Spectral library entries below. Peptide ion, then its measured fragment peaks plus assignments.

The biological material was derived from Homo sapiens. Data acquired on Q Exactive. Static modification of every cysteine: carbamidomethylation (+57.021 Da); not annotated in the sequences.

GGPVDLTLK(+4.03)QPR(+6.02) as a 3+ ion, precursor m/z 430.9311
```
392.92 , 100 y10 3+
613.38 , 83
538.37 , 81 y4
540.34 , 81 y9 2+
490.81 , 71 y8 2+
406.25 , 59 y3
752.50 , 59 y6
312.15 , 57 internal-PVD
169.13 , 54
278.19 , 52 y2
726.46 , 51
201.12 , 51
634.40 , 48
173.13 , 44
223.16 , 42
651.45 , 41 y5
636.39 , 40
181.14 , 38 y1
200.14 , 37
208.95 , 35
980.62 , 35 y8
632.37 , 34
251.15 , 34
433.30 , 33 y7 2+
660.37 , 28
376.75 , 26 y6 2+
197.13 , 26
429.29 , 25
588.87 , 22 y10 2+
330.16 , 21 internal-DLT
210.95 , 21
175.12 , 20
425.24 , 20 internal-PVDL
199.18 , 20
229.12 , 20
183.11 , 20
865.59 , 19 y7
187.11 , 19
744.45 , 17
415.25 , 17
508.28 , 15
170.06 , 15
215.14 , 15
187.14 , 14
177.11 , 14
472.33 , 14
537.27 , 14
159.09 , 14
526.28 , 14
302.18 , 14
673.41 , 13
215.10 , 13
413.22 , 12
481.80 , 12 y8-H2O 2+
601.37 , 12
147.11 , 12
359.24 , 12
369.72 , 11
521.35 , 11
212.10 , 11 b3
155.08 , 11
533.35 , 11
141.10 , 11
379.16 , 11
```
How sure: 0.99

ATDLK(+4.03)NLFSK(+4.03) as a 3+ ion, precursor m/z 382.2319
```
612.37 , 100 y5
238.17 , 91 y2
201.12 , 89
744.48 , 89 y6
429.29 , 84 y7 2+
145.10 , 68 a2
385.24 , 68 y3
486.80 , 56 y8 2+
537.33 , 54 y9 2+
151.14 , 48 y1
384.23 , 44
750.45 , 43
372.75 , 41 y6 2+
173.09 , 36 b2
498.32 , 35 y4
366.22 , 35
191.11 , 34
441.29 , 34
217.08 , 31 internal-TD
364.25 , 30
181.14 , 29
237.15 , 28
169.09 , 27
220.16 , 26 y2-H2O
200.14 , 25 internal-NL-CO
151.08 , 25
173.11 , 24
179.11 , 24
328.21 , 23
181.12 , 23
365.21 , 22
163.13 , 22
309.17 , 21
594.36 , 21 y5-H2O
344.81 , 20
435.27 , 20
228.13 , 20 internal-NL
857.57 , 20 y7
197.12 , 20
155.08 , 19 b2-H2O
595.34 , 19 y5-NH3
375.20 , 19 internal-NLF
246.21 , 19 internal-LK(+4.03)
166.09 , 18
343.22 , 17
193.12 , 12 y3 2+
195.10 , 12
189.09 , 11 internal-TD-CO
270.11 , 11 b3-H2O
326.22 , 11
175.11 , 11
618.37 , 11
554.37 , 11
522.33 , 11
181.09 , 11
307.15 , 11
153.09 , 10
380.27 , 10
155.11 , 10
187.15 , 10
165.09 , 10
475.28 , 10 internal-DLK(+4.03)N
363.24 , 10
363.15 , 10
```
How sure: 0.99

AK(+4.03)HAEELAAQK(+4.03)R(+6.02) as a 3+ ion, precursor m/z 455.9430
```
512.36 , 100 y4
583.39 , 95 y5
581.83 , 94 y10 2+
388.56 , 43 y10 3+ isotope
388.22 , 42 y10 3+
181.14 , 42 y1
449.93 , 39 parent-H2O 3+
441.32 , 39 y3
235.15 , 27
670.34 , 27 b6
209.10 , 26 internal-HA
513.29 , 25
954.55 , 24 y8
696.47 , 24 y6
513.37 , 24
467.19 , 23 internal-HAEE
292.20 , 23 y5 2+
513.81 , 22
256.68 , 22 y4 2+
378.22 , 21
552.82 , 21
825.52 , 20 y7
454.24 , 20
1025.59 , 17 y9
580.27 , 16
204.16 , 16 b2
244.16 , 16
320.13 , 15 internal-HAE-H2O
313.26 , 15 y2
392.22 , 14 b7 2+
566.36 , 13 y5-NH3
201.09 , 13 internal-AE
323.21 , 12 b3-H2O
671.35 , 12 b6 isotope
335.68 , 12 b6 2+
488.30 , 11
330.13 , 11 internal-AEE
441.25 , 11
573.33 , 10 y10-NH3 2+
784.43 , 6
652.33 , 6 b6-H2O
173.09 , 6 internal-AE-CO
348.74 , 6 y6 2+
370.21 , 6
413.26 , 6 y7 2+
338.15 , 6 internal-HAE
154.09 , 6
181.11 , 6 internal-HA-CO
383.22 , 6 b7-H2O 2+
239.11 , 5
572.83 , 5 y10-H2O 2+
369.71 , 5
511.35 , 5
469.28 , 5 y8-NH3 2+
783.42 , 5 b7
171.11 , 5 b3 2+
413.74 , 5
432.26 , 5 y11 3+
583.31 , 4
418.02 , 4
151.14 , 4
412.26 , 4 b4
598.36 , 4
766.42 , 4
```
How sure: 0.99